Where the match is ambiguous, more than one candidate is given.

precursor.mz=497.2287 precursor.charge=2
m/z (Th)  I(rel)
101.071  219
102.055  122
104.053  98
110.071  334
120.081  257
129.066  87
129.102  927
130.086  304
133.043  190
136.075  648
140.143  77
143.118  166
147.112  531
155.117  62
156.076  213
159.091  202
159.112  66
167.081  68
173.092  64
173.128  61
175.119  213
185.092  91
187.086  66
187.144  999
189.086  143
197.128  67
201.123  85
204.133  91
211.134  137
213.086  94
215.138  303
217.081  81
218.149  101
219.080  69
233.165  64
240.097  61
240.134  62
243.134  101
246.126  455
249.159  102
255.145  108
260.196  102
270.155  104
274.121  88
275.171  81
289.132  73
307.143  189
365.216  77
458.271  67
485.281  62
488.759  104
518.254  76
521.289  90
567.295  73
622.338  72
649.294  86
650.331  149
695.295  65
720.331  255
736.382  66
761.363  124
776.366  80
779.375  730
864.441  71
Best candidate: C[Carbamidomethyl]IAMNEAGK [very high, 99%]
Formula: C39H68N12O14S2
Mass error: +0.9 ppm
Matched intensity: 30%
Cleavages seen: 6 of 8
Protein match: Titin-like isoform X3 (LOC116288075, A0A6P8HDK5)
Precursor neutral mass: 992.443 Da
Order taken from the database: C1-I2, N5-E6
Peak annotations:
| m/z | ion |
|---|---|
| 102.055 | imm E |
| 104.053 | imm M |
| 129.102 | y1-H2O |
| 130.086 | y1-NH3 |
| 133.043 | a1 |
| 147.112 | y1 |
| 204.133 | y2 |
| 246.126 | a2 |
| 274.121 | b2 |
| 275.171 | y3 |
| 518.254 | y5 |
| 649.294 | y6 |
| 720.331 | y7 |

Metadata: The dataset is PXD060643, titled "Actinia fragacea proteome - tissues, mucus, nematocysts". Species: Actinia fragacea. Conditions of this sample: material: nematocysts; extract: SDT buffer protein extract, trypsin digest. Proteolysis was carried out with trypsin. Instrument for these spectra: Q Exactive HF.